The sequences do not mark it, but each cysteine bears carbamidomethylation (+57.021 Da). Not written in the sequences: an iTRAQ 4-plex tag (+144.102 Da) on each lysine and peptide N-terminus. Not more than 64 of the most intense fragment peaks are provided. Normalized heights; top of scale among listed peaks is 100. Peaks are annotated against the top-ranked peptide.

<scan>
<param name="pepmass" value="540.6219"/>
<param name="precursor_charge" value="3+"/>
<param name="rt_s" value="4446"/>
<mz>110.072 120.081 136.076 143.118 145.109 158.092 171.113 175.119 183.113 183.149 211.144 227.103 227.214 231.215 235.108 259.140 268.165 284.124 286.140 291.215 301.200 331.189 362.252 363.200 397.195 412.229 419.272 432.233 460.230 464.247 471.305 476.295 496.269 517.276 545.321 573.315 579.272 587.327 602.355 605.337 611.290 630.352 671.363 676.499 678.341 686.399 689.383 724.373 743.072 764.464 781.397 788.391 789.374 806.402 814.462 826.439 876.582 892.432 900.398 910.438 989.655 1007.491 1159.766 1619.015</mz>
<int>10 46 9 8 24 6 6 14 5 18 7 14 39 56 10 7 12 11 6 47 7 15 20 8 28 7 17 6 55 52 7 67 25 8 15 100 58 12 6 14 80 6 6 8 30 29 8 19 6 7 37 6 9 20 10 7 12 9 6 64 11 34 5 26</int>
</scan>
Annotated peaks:
ion	m/z
y1 +R	175.12
y3 +ST	363.20
y4 +T	464.25
y5 +D	579.27
y6 +V	678.34
y7 +Q	806.40
b1 +W	331.19
b2 +E	460.23
b3 +L	573.32
b4 +L	686.40
b5 +Q	814.46
y1-NH3	158.09
y2-NH3	259.14
y7-H2O	788.39
y7-NH3	789.37
a2	432.23
a3	545.32
intact tag	145.11
Rank 1: WELLQQVDTSTR (high)
Theoretical neutral mass: 1618.8437 Da
Explained intensity: 35%
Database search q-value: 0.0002
Neutral mass: 1618.844 Da
Likely co-fragmented peptide: DHVDLGEPLGLDFEGGAK/4 at m/z 540.03, with y1 291.22, y2 362.25, b2 397.20, y3 419.27, y4 476.30, y5 605.34, b4 611.29, b5 724.37, b6 781.40, b7 910.44, b8 1007.49

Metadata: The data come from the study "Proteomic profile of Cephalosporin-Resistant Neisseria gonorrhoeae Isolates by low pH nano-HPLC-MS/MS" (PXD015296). Sample origin: Neisseria gonorrhoeae. Conditions of this sample: material: cells; medium: GC agar; time: 20 h growth; extract: whole-cell lysate, tryptic peptides; itraq channels: reference strain ATCC 49226 (114) and three cephalosporin-resistant clinical isolates (115, 116, 117). Proteins were subjected to digestion with trypsin. Spectra from Q Exactive.